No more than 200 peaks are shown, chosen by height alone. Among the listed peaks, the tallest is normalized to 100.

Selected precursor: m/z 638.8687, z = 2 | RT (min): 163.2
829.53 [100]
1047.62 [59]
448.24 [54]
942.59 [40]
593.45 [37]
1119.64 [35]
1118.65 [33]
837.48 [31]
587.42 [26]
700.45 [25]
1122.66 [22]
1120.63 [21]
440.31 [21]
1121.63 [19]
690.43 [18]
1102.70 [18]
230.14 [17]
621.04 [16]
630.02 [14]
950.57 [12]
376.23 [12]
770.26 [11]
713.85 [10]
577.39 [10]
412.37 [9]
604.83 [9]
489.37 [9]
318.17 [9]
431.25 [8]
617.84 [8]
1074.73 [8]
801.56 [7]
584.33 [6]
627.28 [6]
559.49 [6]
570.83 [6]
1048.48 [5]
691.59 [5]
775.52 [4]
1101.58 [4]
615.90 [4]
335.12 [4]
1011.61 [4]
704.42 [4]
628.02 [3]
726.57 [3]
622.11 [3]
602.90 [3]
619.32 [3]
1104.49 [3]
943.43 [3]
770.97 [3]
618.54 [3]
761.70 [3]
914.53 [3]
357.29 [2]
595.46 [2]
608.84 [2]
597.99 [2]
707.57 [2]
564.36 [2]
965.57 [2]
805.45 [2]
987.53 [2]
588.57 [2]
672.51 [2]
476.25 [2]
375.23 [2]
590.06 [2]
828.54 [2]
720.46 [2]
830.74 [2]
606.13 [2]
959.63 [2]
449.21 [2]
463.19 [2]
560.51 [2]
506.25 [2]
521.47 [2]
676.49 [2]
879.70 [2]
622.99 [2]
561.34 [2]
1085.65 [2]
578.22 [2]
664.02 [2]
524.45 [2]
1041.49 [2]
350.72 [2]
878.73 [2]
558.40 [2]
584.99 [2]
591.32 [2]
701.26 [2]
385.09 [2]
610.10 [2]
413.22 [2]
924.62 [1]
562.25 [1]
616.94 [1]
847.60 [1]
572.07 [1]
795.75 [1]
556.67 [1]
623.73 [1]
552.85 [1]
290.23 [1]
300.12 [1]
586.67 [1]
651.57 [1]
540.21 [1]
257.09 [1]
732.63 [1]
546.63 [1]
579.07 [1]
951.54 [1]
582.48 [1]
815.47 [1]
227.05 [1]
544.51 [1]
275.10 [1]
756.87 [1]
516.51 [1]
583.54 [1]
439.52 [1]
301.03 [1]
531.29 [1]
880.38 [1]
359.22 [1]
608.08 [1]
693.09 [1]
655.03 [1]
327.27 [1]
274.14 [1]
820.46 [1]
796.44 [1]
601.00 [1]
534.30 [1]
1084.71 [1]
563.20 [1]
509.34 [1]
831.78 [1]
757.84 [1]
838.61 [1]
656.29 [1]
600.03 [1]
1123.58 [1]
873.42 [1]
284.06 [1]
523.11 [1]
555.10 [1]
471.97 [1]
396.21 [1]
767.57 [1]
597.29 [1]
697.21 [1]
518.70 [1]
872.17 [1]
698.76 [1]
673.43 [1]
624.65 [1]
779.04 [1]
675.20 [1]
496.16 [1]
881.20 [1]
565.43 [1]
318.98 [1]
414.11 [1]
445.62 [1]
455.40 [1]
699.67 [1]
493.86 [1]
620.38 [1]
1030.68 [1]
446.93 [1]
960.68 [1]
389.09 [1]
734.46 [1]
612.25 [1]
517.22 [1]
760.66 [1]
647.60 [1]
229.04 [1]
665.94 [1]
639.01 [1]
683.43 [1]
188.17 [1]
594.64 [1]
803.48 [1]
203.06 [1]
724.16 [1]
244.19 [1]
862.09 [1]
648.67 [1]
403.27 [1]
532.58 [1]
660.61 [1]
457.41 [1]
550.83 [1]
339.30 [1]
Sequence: (+229.16)-PLFLELC(+57.02)R
How sure: secure
Precursor error: +1.3 ppm
Explained intensity: 43%
Cleavages seen: 7 of 7
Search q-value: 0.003
Protein: Patatin-like phospholipase domain-containing protein 6 (PNPLA6, Q8IY17)
Location: 202-209
Taxon: Homo sapiens
Precursor neutral mass: 1275.723 Da
Fragment ions:
- 335.12: y2
- 448.24: y3
- 577.39: y4
- 690.43: y5
- 837.48: y6
- 950.57: y7
- 440.31: b2
- 587.42: b3
- 700.45: b4
- 829.53: b5
- 942.59: b6
- 1102.70: b7
- 318.17: y2-NH3
- 431.25: y3-NH3
- 412.37: a2
- 559.49: a3
- 801.56: a5
- 630.02: precursor-H2O(2+)
- 449.21: y3+i
- 578.22: y4+i
- 588.57: b3+i
- 691.59: y5+i
- 701.26: b4+i
- 838.61: y6+i
- 943.43: b6+i
- 951.54: y7+i

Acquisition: The sample was prepared from Homo sapiens. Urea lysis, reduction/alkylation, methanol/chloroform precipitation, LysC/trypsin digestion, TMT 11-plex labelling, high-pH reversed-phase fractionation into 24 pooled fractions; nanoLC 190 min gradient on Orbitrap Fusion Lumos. Recorded for this sample: run type: fraction series; strain: Jurkat; material: cells; health: T-cell acute lymphoblastic leukemia cell line; time: 4 hours; tmt channels: vehicle (DMSO) x3, ALV1 1 µM, ALV2 1 µM; fraction: 7. Protein cleavage by trypsin. Setup: Orbitrap Fusion Lumos, CID. The fragment scans are low resolution (about ±0.5 m/z).